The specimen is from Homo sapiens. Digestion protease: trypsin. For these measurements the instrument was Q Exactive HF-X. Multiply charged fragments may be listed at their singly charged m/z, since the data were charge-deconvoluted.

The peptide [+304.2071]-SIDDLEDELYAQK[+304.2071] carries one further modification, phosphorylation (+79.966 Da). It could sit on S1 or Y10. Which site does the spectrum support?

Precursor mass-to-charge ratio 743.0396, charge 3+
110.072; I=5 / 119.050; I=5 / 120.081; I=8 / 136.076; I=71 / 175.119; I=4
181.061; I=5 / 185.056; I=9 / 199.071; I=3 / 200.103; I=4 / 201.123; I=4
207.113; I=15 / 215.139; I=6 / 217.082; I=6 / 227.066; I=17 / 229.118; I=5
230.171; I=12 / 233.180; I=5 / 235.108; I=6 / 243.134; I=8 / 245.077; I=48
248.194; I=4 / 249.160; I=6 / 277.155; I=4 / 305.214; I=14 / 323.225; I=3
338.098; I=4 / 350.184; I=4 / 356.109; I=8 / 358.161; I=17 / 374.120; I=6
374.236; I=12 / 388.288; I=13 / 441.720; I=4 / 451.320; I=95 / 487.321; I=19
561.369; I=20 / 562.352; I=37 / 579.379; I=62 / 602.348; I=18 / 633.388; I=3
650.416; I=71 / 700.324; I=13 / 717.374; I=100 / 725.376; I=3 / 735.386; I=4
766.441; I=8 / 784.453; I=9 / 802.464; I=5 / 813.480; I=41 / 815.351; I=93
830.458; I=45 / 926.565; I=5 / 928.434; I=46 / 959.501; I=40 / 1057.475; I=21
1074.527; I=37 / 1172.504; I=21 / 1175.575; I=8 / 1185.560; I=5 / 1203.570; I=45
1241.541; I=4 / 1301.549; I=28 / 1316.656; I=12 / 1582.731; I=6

Site = S1; peptide = [+304.2071]-S[+79.9663]IDDLEDELYAQK[+304.2071]. Localization to S1 is in line with y4 at 813.480, b4 at 815.351 and b5 at 928.434; localization to Y10 is not.

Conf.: very high
Annotated peaks: y1 +K[+304.2071] (451.320), y2 +Q (579.379), y3 +A (650.416), y4 +Y (813.480), y5 +L (926.565), b3 +[+304.2071]-S[+79.9663]ID (700.324), b4 +D (815.351), b5 +L (928.434), b6 +E (1057.475), b7 +D (1172.504), b8 +E (1301.549), y2-H2O (561.369), y2-NH3 (562.352), y3-NH3 (633.388), b2-H3PO4 (487.321), b3-H3PO4 (602.348), b4-H3PO4 (717.374), b5-H3PO4 (830.458), b6-H3PO4 (959.501), b7-H3PO4 (1074.527), b8-H3PO4 (1203.570), b9-H3PO4 (1316.656), AQ internal (200.103), ID-CO internal (201.123), YA-CO internal (207.113), LE-CO internal (215.139), ED-CO internal (217.082), ED-H2O internal (227.066), ID internal (229.118), YA internal (235.108), LE internal (243.134), ED internal (245.077), LY-CO internal (249.160), LY internal (277.155), EDE-H2O internal (356.109), DLE internal (358.161), EDE internal (374.120), Imm-Y (136.076), intact tag (305.214)